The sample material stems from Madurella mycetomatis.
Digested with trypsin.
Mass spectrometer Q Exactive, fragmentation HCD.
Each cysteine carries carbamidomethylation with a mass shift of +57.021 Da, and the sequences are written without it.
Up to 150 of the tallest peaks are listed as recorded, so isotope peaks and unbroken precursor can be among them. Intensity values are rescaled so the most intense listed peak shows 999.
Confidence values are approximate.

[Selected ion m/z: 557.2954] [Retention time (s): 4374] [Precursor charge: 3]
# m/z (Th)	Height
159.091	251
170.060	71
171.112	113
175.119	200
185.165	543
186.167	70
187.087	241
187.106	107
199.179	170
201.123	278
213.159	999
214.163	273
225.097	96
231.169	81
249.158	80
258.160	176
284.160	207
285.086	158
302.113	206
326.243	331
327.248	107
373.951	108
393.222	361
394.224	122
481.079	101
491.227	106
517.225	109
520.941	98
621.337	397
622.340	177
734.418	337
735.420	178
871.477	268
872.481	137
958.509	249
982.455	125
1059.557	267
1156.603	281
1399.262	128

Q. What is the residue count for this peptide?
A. The peptide is 14 residues long.

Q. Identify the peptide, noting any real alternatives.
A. VWDLPTSHLIDAFR
Probability correct: 99%

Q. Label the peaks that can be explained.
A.
159.091,imm. W
175.119,y(1)
258.160,a(2)
393.222,y(3)
394.224,y(3) M+1
491.227,y(4)-NH3
621.337,y(5)
622.340,y(5) M+1
734.418,y(6)
735.420,y(6) M+1
871.477,y(7)
872.481,y(7) M+1
958.509,y(8)
1059.557,y(9)
1156.603,y(10)

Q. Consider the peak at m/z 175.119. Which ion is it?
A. Peak m/z 175.119 -> y(1): the last residue (R), charge 1+.

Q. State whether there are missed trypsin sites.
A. None were missed.